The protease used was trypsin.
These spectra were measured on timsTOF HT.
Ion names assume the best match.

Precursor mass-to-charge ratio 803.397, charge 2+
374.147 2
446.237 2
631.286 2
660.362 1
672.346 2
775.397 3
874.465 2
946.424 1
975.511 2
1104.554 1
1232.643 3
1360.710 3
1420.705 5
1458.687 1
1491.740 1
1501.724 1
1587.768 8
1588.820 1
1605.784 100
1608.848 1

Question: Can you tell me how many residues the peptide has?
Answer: 14 residues in total.

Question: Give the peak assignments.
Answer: y4 = 446.237 | y6 = 660.362 | y7 = 775.397 | y8 = 874.465 | y9 = 975.511 | y10 = 1104.554 | y11 = 1232.643 | y12 = 1360.710 | y13 = 1491.740 | b3 = 374.147 | b5 = 631.286 | b8 = 946.424 | y12-NH3++ = 672.346 | precursor = 1605.784

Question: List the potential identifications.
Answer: NMQKETVDTLGNQK (confident)

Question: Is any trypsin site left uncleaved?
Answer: Yes: after K4 (1 in all).

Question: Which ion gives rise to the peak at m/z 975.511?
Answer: At m/z 975.511: y9, corresponding to the last 9 residues (TVDTLGNQK), charge 1+.

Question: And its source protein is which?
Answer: MBL fold metallo-hydrolase (D1632_01375, A0A3M7LD35), residues 191 to 204; the same sequence is also encoded elsewhere (other genes: 1).

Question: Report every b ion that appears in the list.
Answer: b3, b5 and b8.